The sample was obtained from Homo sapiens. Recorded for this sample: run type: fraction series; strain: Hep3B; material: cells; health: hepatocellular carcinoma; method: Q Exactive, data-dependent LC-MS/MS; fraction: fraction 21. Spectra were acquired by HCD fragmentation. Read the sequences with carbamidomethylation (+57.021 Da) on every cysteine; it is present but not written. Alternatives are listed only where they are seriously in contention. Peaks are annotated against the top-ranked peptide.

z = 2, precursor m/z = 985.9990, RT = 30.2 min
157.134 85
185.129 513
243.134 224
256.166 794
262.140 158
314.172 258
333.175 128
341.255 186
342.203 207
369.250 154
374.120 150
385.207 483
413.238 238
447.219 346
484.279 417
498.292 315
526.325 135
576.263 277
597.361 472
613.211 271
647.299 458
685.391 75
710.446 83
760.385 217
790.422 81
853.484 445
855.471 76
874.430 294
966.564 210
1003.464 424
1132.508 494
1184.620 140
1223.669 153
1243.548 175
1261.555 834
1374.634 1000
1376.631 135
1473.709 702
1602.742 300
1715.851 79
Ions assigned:
ion	m/z
y2 +DK	262.14
y3 +A	333.18
y4 +N	447.22
y5 +E	576.26
y6 +A	647.30
y7 +L	760.39
y8 +N	874.43
y9 +E	1003.46
y10 +E	1132.51
y11 +E	1261.56
y12 +L	1374.63
y13 +V	1473.71
y14 +E	1602.74
b2 +IA	185.13
b3 +A	256.17
b4 +L	369.25
b5 +E	498.29
b6 +V	597.36
b7 +L	710.45
y11-H2O	1243.55
a2	157.13
a4	341.26
internal-LE	243.13
internal-ALE	314.17
internal-LEV	342.20
internal-AALE	385.21
internal-ALEV	413.24
Peptide matches:
1) IAALEVLEEENLAENADK | 0.99
Mods: none
Bond coverage: 15 of 17
Protein: Ornithine aminotransferase, mitochondrial (OAT, P04181)
Location: 334-351
Species: Homo sapiens
Measured neutral mass: 1969.983 Da